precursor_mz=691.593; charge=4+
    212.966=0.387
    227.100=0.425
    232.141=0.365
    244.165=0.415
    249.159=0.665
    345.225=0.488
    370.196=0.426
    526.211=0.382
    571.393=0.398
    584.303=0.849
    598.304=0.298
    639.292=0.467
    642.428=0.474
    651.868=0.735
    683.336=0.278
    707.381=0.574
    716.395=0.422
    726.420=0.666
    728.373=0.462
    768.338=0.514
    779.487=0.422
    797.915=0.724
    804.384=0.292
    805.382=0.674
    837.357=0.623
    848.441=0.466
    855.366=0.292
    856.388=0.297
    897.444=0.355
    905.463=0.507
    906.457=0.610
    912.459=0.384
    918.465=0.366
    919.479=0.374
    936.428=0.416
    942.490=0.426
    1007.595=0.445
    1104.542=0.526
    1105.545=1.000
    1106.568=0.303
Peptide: [Formyl]-HVM[Oxidation]NLESVNTYEGTHDIHALILGR 75%; or [Formyl]-H[Oxidation]VMNLESVNTYEGTHDIHALILGR 5%
Observed mass: 2762.343 Da
Peak identities for the leading candidate: 651.868 y12 2+; 797.915 y14 2+; 837.357 b7-H2O; 707.381 y13-H2O 2+; 768.338 b6; 905.463 y16 2+; 345.225 y3; 642.428 y6; 639.292 b5; 848.441 y15 2+; 1007.595 y9; 716.395 y13 2+; 779.487 y7; 936.428 b8-H2O; 571.393 y5; 526.211 b4; 232.141 y2; 855.366 b7

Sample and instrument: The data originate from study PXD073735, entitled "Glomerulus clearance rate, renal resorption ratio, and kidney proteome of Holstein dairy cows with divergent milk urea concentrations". Sample from Bos taurus. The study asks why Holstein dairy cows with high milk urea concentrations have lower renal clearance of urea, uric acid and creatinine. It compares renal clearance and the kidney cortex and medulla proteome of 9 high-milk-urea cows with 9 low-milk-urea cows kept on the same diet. Sample conditions: strain: German Holstein; material: kidney cortex and medulla; medium: total mixed ration, 15% crude protein. Cleaved with trypsin. Spectrometer: Q Exactive HF.